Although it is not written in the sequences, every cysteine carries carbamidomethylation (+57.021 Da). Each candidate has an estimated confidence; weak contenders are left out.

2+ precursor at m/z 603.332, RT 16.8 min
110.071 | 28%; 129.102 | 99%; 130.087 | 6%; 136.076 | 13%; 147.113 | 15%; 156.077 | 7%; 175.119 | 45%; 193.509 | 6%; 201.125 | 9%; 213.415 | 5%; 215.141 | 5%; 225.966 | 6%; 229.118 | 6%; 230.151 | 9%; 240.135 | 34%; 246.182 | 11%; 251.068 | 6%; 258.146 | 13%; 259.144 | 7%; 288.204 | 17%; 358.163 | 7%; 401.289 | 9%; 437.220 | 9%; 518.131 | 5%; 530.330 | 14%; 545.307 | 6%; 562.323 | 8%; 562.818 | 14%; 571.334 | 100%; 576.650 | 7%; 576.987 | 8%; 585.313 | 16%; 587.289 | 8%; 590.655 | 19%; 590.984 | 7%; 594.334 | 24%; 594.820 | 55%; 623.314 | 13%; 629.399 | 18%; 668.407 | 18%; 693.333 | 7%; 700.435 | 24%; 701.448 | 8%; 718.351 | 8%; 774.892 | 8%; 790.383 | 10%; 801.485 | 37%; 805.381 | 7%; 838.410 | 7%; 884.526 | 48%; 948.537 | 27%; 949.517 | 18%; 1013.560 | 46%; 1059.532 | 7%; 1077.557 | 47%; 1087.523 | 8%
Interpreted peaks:
175.119  y1
288.204  y2
401.289  y3
530.330  y4
629.399  y5
700.435  y6
801.485  y7
1077.557  y9
258.146  b2
805.381  b7
884.526  y8-CH4SO
1013.560  y9-CH4SO
240.135  b2-H2O
230.151  a2
571.334  prec-CH4SO^2+
594.334  prec-H2O^2+
594.820  prec-NH3^2+
Possible identities: {"KEM(+15.99)TAVELIR": "secure"}
Modifications: oxidation on M3
Measured neutral mass: 1204.649 Da
Order taken from the database: none

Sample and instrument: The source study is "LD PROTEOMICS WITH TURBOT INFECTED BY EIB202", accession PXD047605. The sample derives from Scophthalmus maximus. Sample conditions: material: liver lipid droplets; time: 48 hours post-injection; treatment: PBS injection (control). Digestion of the proteins employed trypsin. How were the spectra acquired? On Q Exactive HF, using HCD.